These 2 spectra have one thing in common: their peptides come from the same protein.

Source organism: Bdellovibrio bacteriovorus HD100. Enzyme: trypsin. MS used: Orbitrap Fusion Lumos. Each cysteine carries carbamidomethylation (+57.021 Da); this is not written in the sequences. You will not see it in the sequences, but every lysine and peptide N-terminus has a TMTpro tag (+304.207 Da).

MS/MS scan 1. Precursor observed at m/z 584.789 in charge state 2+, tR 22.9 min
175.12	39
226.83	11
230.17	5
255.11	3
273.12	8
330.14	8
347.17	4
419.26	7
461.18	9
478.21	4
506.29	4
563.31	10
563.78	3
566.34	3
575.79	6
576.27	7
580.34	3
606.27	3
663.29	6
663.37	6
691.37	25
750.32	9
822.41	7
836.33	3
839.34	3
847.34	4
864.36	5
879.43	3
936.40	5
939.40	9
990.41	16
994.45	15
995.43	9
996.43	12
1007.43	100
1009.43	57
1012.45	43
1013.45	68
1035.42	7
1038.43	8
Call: NSGQMGDR 99%
Peak annotations: 175.12 y1, 273.12 y2-17, 330.14 y3-17, 347.17 y3, 419.26 b1, 461.18 y4-17, 478.21 y4, 506.29 b2, 563.31 b3, 575.79 prec-18^2, 576.27 prec-17^2, 606.27 y5, 663.29 y6, 663.37 a4, 691.37 b4, 750.32 y7, 822.41 b5, 879.43 b6

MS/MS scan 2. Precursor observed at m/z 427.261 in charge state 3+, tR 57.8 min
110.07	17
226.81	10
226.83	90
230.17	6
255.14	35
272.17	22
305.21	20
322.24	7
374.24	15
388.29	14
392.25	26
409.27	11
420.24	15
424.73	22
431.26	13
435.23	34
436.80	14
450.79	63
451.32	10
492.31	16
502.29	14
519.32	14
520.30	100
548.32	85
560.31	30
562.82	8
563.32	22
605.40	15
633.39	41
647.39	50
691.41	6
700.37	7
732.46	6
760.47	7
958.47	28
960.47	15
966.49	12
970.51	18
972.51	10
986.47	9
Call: SQIVIYPR 99%
Peak annotations: 255.14 y2-17, 272.17 y2, 305.21 tag ion, 392.25 b1, 435.23 y3, 492.31 a2, 502.29 b2-18, 520.30 b2, 548.32 y4, 605.40 a3, 633.39 b3, 647.39 y5, 732.46 b4, 760.47 y6

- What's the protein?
  Uncharacterized protein (Bd2212, Q6ML11).

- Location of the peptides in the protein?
  SQIVIYPR (220-227), NSGQMGDR (329-336).

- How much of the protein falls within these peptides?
  16 of 995 amino acid residues (2%).